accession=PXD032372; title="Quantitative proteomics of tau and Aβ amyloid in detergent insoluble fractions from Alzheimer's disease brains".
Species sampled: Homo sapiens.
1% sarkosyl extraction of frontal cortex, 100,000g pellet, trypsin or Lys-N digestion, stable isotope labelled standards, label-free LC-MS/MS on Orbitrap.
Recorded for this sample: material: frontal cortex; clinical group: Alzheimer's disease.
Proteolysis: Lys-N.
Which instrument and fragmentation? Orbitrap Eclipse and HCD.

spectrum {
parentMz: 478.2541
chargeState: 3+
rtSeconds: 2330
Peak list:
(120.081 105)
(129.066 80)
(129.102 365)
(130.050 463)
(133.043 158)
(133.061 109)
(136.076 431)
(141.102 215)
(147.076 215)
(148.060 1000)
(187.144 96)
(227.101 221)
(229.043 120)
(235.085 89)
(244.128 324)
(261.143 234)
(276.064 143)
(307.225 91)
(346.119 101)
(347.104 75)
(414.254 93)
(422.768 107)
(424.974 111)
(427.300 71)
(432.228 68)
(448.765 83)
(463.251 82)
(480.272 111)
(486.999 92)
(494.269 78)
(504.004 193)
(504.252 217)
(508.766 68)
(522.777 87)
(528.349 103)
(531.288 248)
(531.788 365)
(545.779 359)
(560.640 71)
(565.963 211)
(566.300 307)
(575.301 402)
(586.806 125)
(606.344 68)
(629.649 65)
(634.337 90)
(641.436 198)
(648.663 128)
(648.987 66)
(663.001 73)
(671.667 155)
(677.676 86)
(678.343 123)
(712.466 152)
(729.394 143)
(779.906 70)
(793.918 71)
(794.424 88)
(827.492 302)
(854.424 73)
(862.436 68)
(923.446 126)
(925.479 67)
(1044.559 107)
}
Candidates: {"KK[Carbamidomethyl]ITIADC[Carbamidomethyl]GQLE": "70%"}
Labelled peaks:
  148.060 y1
  130.050 y1-H2O
  827.492 b7
  261.143 y2
  641.436 b5
  133.043 imm C(cam)
  712.466 b6
  586.806 b10++
  1044.559 b9
  528.349 b4
  346.119 internal C[Carbamidomethyl]GQ
  414.254 b7++
  634.337 b11-H2O++
  522.777 b9++
  494.269 b8++
  347.104 internal ADC[Carbamidomethyl]
  427.300 b3